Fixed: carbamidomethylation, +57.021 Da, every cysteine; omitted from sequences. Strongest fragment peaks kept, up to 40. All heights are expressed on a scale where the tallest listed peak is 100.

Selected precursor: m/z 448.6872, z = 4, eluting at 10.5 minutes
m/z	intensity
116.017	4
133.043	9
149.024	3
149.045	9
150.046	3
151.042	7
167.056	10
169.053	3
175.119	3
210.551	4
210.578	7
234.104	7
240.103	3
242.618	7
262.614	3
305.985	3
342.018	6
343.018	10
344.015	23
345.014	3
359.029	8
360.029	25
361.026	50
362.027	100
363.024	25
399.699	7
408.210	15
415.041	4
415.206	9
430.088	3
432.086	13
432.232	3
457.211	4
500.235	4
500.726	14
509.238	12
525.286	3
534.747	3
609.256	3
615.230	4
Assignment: unidentified
Neutral mass: 1790.720 Da

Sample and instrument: Sample origin: Clostridioides difficile 630. Conditions of this sample: strain: 630; material: spores; extract: total spore proteins, urea 8 M. The sample was digested using trypsin. These are HCD spectra acquired on Q Exactive HF.